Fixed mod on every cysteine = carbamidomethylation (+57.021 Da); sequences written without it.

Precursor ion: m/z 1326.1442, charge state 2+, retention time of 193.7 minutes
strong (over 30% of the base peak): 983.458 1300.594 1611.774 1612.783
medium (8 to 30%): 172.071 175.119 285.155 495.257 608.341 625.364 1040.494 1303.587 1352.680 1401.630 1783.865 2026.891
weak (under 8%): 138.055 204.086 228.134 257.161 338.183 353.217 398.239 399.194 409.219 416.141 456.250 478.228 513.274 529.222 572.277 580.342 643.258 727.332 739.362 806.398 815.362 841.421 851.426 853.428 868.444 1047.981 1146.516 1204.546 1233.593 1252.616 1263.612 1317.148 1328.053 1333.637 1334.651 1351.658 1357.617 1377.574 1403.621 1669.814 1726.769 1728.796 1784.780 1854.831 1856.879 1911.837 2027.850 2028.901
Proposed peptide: GNILNLN(+0.98)GAGDPLTPGYPANEYAYR (confidence 98%)
Modifications: deamidation on N7 | Theoretical neutral mass: 2650.2663 Da | Intensity explained: 77% | Protein: Glutamate carboxypeptidase 2 (FOLH1, Q04609) | Position in protein: 256-280 | Organism: Homo sapiens | Observed mass: 2650.274 Da
Marked peaks:
1300.594  y11
1612.783  y14 iso1
983.458  y8
1611.774  y14
285.155  b3
1040.494  b11
1401.630  y12
608.341  b6-NH3
495.257  b5-NH3
175.119  y1
625.364  b6
2026.891  y19
172.071  b2
572.277  y4
1351.658  b14
868.444  b9
1334.651  b14-NH3
851.426  b9-NH3
338.183  y2
398.239  b4
1146.516  y9
257.161  a3
1233.593  b13-NH3
228.134  int NI
409.219  y3
815.362  y6
1317.148  p-H2O^2+
1854.831  y17
806.398  y14^2+

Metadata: The sample originates from Homo sapiens. Proteins were proteolysed with trypsin. Acquired with HCD fragmentation.